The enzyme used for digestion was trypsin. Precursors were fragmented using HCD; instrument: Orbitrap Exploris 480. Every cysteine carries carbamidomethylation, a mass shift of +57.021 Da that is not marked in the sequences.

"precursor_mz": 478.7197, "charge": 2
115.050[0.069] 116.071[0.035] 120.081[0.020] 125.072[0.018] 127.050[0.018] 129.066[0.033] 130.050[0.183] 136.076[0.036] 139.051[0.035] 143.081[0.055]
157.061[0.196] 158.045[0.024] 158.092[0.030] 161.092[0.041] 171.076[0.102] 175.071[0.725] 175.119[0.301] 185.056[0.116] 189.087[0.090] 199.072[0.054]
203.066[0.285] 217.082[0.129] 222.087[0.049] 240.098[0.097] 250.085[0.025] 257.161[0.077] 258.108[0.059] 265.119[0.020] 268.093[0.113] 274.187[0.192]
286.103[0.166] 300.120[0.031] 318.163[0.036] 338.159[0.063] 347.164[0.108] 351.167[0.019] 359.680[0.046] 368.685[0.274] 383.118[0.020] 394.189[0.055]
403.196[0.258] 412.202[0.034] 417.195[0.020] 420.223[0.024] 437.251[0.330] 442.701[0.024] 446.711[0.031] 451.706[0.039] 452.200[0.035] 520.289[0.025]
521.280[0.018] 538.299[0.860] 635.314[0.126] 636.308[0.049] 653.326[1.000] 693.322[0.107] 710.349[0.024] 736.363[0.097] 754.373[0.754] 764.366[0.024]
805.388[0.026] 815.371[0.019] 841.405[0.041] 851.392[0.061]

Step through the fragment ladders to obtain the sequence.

Charge 2+ and m/z 478.7197 put the neutral mass of the precursor at 955.425 Da.

Reading the y ions from the C-terminus, with water plus a proton (19.018) as the start:
y1 175.119: +156.101 = R
y2 274.187: +99.068 = V
y3 437.251: +163.064 = Y
y4 538.299: +101.048 = T
y5 653.326: +115.027 = D
y6 754.373: +101.047 = T
y7 841.405: +87.032 = S
Last y ion to MH+: 115.03 = D

We match the spectrum to DSTDTYVR, calculated mass 955.425 Da.

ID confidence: confident, 99%
Peak identities:
| m/z | ion |
|---|---|
| 175.119 | y1 |
| 274.187 | y2 |
| 437.251 | y3 |
| 538.299 | y4 |
| 653.326 | y5 |
| 754.373 | y6 |
| 841.405 | y7 |
| 203.066 | b2 |
| 158.092 | y1-NH3 |
| 257.161 | y2-NH3 |
| 420.223 | y3-NH3 |
| 520.289 | y4-H2O |
| 635.314 | y5-H2O |
| 318.163 | y5-H2O 2+ |
| 736.363 | y6-H2O |
| 368.685 | y6-H2O 2+ |
| 412.202 | y7-H2O 2+ |
| 185.056 | b2-H2O |
| 286.103 | b3-H2O |
| 175.071 | a2 |
| 161.092 | int ST-CO |
| 171.076 | int ST-H2O |
| 189.087 | int ST |
| 199.072 | int TD-H2O |
| 217.082 | int TD |
| 265.119 | int TY |
| 136.076 | imm Y |